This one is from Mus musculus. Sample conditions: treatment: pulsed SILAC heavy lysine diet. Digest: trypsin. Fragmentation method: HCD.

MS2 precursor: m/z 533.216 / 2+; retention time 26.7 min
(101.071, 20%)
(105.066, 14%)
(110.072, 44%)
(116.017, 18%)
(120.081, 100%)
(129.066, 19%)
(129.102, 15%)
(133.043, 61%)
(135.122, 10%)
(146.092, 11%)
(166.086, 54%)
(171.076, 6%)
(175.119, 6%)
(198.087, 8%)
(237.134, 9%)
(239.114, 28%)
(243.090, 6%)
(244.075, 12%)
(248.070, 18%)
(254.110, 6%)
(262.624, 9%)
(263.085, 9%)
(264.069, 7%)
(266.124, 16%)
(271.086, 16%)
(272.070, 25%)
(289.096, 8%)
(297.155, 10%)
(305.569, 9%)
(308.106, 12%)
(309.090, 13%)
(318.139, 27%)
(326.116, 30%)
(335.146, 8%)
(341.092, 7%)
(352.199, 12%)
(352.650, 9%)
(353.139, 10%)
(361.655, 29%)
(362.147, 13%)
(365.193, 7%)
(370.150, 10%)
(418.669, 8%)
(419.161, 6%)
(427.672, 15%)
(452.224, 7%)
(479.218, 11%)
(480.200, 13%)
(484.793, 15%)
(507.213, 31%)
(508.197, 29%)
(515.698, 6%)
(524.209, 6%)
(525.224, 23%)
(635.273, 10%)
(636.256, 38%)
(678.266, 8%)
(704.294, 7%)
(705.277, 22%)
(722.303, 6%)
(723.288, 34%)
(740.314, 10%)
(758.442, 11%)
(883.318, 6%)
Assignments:
m/z 166.086: y1 +F
m/z 326.116: y2 +C[+57.0215]
m/z 678.266: y5 +HQS
m/z 289.096: b2 +QC[+57.0215]
m/z 525.224: b4 +VH
m/z 740.314: b6 +QS
m/z 308.106: y2-H2O
m/z 271.086: b2-H2O
m/z 272.070: b2-NH3
m/z 370.150: b3-H2O
m/z 507.213: b4-H2O
m/z 508.197: b4-NH3
m/z 254.110: b4-H2O^2
m/z 635.273: b5-H2O
m/z 636.256: b5-NH3
m/z 318.139: b5-H2O^2
m/z 722.303: b6-H2O
m/z 723.288: b6-NH3
m/z 361.655: b6-H2O^2
m/z 362.147: b6-NH3^2
m/z 883.318: b7-NH3
m/z 101.071: a1
m/z 524.209: precursor-H2O^2
m/z 237.134: int VH
m/z 248.070: int SC[+57.0215]
m/z 266.124: int HQ
m/z 365.193: int VHQ
m/z 452.224: int VHQS
m/z 110.072: Imm-H
m/z 120.081: Imm-F
m/z 133.043: Imm-C(cam)
Best match: QC[+57.0215]VHQSC[+57.0215]F
ID confidence: 99%
Calculated mass: 1064.4168 Da; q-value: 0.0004; Protein match: Microfibrillar-associated protein 5 (Mfap5, Q9QZJ6); Protein positions: 94-101; Species: Mus musculus; Observed mass: 1064.417 Da